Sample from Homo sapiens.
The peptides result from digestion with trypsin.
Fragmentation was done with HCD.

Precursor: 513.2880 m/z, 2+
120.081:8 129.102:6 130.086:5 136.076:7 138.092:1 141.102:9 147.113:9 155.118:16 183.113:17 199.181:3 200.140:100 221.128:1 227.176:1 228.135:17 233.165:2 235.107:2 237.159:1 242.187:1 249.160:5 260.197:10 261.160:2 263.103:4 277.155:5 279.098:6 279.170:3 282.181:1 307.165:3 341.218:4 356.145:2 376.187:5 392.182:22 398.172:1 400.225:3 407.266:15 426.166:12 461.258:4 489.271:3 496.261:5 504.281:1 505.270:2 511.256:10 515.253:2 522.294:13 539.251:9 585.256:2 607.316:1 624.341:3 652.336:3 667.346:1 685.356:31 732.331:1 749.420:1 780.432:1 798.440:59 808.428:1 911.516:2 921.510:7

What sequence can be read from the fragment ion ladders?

Precursor neutral mass is 1024.561 Da (m/z 513.2880, charge state 2+).

y series | from C-terminus | start H2O + H+ (19.018):
y1 147.113: +128.095 = K
y2 260.197: +113.084 = L/I
y3 407.266: +147.069 = F
y4 522.294: +115.028 = possibly D
y5 685.356: +163.062 = Y
y6 798.440: +113.084 = L/I
y7 911.516: +113.076 = L/I
The gap from the last y ion to the whole peptide (MH+) is 114.05, which corresponds to N

Here is the b series, read from the N-terminus and starting from a proton (1.007):
b2 228.135: +227.128 = tentatively A + R, or L/I + N, or Q + V, order unknown
b3 341.218: +113.083 = L/I
b4 504.281: +163.063 = Y

From these steps alone: NLLY[115.028]FLK. Read L as L or I.

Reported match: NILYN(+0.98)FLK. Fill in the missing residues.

115.028 Da is N(+0.98), whose residues add up to 115.027.
Peptide mass: 1024.559 Da (calculated).

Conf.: firm, 99%
Peak assignments:
  120.081 imm. F
  129.102 y(1)-H2O
  130.086 y(1)-NH3
  136.076 imm. Y
  147.113 y(1)
  199.181 internal IL-CO
  200.140 a(2)
  227.176 internal IL
  228.135 b(2)
  233.165 internal FL-CO
  235.107 internal N(+0.98)F-CO
  242.187 y(2)-H2O
  249.160 internal LY-CO
  260.197 y(2)
  261.160 internal FL
  263.103 internal N(+0.98)F
  277.155 internal LY
  279.098 internal YN(+0.98)
  341.218 b(3)
  376.187 internal N(+0.98)FL
  392.182 internal LYN(+0.98)
  407.266 y(3)
  426.166 internal YN(+0.98)F
  504.281 b(4)
  505.270 y(4)-NH3
  522.294 y(4)
  539.251 internal LYN(+0.98)F
  685.356 y(5)
  798.440 y(6)
  911.516 y(7)